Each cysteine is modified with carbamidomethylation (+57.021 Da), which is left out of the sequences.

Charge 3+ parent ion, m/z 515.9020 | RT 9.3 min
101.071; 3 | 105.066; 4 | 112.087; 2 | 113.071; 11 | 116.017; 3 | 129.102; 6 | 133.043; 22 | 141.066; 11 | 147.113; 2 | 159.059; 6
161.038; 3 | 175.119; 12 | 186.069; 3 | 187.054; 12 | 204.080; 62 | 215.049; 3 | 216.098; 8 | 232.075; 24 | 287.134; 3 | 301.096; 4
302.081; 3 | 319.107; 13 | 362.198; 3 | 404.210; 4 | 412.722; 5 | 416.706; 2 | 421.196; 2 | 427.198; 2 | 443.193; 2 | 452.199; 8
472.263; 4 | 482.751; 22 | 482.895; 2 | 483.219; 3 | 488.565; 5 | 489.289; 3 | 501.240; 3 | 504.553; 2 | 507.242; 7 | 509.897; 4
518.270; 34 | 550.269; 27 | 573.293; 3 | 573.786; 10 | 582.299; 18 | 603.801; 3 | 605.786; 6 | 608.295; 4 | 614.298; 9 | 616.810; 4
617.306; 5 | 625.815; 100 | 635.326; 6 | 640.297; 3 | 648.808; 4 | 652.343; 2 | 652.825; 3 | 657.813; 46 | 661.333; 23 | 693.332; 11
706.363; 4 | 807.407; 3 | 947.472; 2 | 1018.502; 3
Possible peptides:
* CASQAGM[Oxidation]TAYGTRR, 85%
Modified residues: oxidation on M7
Elemental formula: C60H100N22O22S2
Calculated monoisotopic mass: 1544.6824 Da
Bonds covered: 8 of 13
Protein's organism: Homo sapiens
Marked peaks: y12-CH4SO 2+ (625.815) | a2 (204.080) | y12 2+ (657.813) | y10-CH4SO 2+ (518.270) | y10 2+ (550.269) | b2 (232.075) | y13-CH4SO 2+ (661.333) | a1 (133.043) | y11-CH4SO 2+ (582.299) | b3 (319.107) | y1 (175.119) | y13 2+ (693.332) | y11 2+ (614.298) | int. SQ (216.098) | y11-NH3 2+ (605.786) | y5-NH3 (635.326) | y7 2+ (412.722) | y12-H2O 2+ (648.808) | b3-H2O (301.096) | parent-H2O 3+ (509.897) | y4-NH3 (472.263) | y6-NH3 (706.363) | y7-NH3 2+ (404.210) | y7-NH3 (807.407) | y6 2+ (362.198) | int. ASQ (287.134) | y4 (489.289) | imm(Q) (101.071) | imm(R-NH3) (112.087)

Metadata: The analysed material came from Homo sapiens. Digestion: trypsin. Mass spectrometer Q Exactive, fragmentation HCD.